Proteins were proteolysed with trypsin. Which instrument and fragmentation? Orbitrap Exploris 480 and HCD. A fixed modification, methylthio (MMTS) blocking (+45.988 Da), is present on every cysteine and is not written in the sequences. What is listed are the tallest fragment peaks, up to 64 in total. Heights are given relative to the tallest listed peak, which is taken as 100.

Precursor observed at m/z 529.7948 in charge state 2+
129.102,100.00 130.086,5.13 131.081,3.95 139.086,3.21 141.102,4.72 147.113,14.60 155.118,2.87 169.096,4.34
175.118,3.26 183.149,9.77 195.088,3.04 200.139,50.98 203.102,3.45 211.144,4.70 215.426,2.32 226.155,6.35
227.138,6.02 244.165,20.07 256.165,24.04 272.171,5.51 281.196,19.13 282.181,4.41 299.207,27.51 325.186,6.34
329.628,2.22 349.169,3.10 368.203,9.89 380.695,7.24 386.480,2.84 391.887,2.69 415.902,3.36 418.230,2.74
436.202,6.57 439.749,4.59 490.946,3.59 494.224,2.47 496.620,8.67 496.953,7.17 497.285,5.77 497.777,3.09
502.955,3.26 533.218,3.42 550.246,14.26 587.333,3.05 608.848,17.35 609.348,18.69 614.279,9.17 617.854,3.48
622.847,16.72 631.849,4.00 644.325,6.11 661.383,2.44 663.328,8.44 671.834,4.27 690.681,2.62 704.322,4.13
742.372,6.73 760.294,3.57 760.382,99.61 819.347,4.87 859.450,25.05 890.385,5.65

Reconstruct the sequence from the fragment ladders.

Charge 2+ and m/z 529.7948 put the neutral mass of the precursor at 1057.575 Da.

Beginning at water plus a proton (19.018), read the y ions from the C-terminus:
y1 147.113: +128.095 = K
y3 349.169: +202.056 = perhaps D + S (order unknown)
y4 436.202: +87.033 = S
y5 550.246: +114.044 = N
y6 663.328: +113.082 = L/I
y7 760.382: +97.054 = P
y8 859.450: +99.068 = V
From the end of the y ladder to the whole peptide (MH+): 199.13 = perhaps A + K (order unknown)

b ladder, read from the N-terminal end, beginning with a proton (1.007):
b2 200.139: +199.132 = perhaps A + K (order unknown)
b3 299.207: +99.068 = V

Combined: [199.132 Da]VPLNS[202.056 Da]K. These steps give only the mass of each gap. Mass does not tell L from I, so L stands for either.

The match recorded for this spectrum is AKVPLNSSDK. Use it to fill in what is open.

- AK: calculated 199.132, observed 199.132
- SD: calculated 202.059, observed 202.056
Its calculated mass is 1057.577 Da, and the precursor gives 1057.575.

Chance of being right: 0.99
Marked peaks: y1 (147.113), y3 (349.169), y4 (436.202), y5 (550.246), y6 (663.328), y7 (760.382), y7 2+ (380.695), y8 (859.450), b2 (200.139), b3 (299.207), y1-H2O (129.102), y1-NH3 (130.086), y5-NH3 (533.218), y7-H2O (742.372), b3-H2O (281.196), b3-NH3 (282.181), internal PL-CO (183.149), internal PL (211.144), internal PLN (325.186), internal PLNSSD (614.279)